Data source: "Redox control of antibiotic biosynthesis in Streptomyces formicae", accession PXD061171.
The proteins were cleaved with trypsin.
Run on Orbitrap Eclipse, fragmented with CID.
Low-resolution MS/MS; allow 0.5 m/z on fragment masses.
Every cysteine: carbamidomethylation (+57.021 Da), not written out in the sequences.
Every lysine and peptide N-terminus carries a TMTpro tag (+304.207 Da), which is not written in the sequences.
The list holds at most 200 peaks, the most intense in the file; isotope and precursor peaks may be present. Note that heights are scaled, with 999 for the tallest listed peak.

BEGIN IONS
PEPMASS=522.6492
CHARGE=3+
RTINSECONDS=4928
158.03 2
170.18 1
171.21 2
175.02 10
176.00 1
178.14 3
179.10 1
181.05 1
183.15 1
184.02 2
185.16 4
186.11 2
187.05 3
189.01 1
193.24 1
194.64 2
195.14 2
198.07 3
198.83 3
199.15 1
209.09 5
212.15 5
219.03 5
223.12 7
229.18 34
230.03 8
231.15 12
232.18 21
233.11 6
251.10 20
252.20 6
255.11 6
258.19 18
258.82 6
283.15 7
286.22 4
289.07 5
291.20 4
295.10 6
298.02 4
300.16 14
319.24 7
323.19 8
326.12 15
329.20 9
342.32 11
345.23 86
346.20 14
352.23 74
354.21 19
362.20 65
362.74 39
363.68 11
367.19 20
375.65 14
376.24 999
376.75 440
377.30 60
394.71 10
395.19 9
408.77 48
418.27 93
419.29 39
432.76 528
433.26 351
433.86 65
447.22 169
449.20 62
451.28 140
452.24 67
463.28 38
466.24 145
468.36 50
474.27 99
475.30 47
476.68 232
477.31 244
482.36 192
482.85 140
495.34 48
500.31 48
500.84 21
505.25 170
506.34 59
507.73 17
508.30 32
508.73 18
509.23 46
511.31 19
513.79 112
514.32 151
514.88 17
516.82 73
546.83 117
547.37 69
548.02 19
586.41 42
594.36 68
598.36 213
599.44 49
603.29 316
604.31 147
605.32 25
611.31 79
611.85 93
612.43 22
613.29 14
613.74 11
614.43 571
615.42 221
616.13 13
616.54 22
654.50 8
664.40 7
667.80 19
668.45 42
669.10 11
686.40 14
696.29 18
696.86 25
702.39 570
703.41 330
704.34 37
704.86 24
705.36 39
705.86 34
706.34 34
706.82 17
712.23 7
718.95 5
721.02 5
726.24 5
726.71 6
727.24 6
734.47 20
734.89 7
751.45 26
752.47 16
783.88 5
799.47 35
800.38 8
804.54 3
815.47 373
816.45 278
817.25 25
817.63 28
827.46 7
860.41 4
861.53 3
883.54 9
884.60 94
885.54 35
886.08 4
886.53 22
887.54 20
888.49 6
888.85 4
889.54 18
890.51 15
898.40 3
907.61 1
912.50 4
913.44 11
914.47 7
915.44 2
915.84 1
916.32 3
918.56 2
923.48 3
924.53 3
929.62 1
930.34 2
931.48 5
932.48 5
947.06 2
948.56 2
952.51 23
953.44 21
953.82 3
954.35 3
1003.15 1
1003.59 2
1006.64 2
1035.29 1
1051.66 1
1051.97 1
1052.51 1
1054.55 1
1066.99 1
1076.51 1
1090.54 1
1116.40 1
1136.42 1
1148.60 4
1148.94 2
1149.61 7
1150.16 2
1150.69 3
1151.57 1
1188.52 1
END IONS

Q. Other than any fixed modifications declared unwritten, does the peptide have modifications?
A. None.

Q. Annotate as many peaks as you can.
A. 376.24 is b4++; 614.43 is b3; 702.39 is y6; 432.76 is b5++; 815.47 is y7; 703.41 is y6 13C; 603.29 is y5; 476.68 is y8++; 615.42 is b3 13C; 482.36 is b6++; 604.31 is y5 13C; 546.83 is b7++; 474.27 is y4; 611.85 is b8++; 418.27 is b1; 345.23 is y3; 586.41 is a3; 751.45 is b4; 952.51 is y8; 232.18 is y2; 752.47 is b4 13C

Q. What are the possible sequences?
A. LPVHLVEELGR [0.99]

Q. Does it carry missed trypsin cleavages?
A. Zero missed sites.